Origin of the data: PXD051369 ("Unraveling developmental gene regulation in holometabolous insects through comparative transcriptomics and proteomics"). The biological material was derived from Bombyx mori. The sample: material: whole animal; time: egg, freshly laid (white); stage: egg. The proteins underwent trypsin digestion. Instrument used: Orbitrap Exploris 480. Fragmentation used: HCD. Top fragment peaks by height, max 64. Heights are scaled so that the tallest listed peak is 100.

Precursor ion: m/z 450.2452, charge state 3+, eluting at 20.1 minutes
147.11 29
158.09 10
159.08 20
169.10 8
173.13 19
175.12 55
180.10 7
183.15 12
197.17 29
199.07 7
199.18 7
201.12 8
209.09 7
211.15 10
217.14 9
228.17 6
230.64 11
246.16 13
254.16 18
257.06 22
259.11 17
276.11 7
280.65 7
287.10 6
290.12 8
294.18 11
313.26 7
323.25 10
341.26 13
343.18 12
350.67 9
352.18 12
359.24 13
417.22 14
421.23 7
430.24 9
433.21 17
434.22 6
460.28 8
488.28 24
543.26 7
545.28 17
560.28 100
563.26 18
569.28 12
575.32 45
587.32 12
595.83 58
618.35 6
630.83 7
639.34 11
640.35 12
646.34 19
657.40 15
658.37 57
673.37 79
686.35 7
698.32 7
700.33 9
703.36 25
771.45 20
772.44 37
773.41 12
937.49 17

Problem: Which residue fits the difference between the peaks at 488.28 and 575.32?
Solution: The distance between the peaks is 87.04, which fits the residue mass of serine (S), 87.03.

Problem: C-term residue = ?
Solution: R (arginine).

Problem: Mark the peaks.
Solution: y1-NH3 158.09, b2 159.08, y1 175.12, y2 246.16, y6-H2O++ 343.18, y3 359.24, y4 488.28, y5 575.32, y10-NH3++ 587.32, y10++ 595.83, a6 618.35, y11-NH3++ 630.83, y11++ 639.34, b6 646.34, y6-NH3 686.35, internal PRPHQS 703.36, y8 937.49

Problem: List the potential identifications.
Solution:
1) ASPRPHQSEIAR - very strong, 99%

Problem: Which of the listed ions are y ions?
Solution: y1, y2, y3, y4, y5, y8, y10 and y11.

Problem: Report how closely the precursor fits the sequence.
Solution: Theoretical m/z 450.2409; mass error +9.6 ppm.

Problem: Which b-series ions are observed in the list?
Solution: b2 and b6.

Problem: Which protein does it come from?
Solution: Dynein light intermediate chain (A0A8R2MBB8), residues 383 to 394.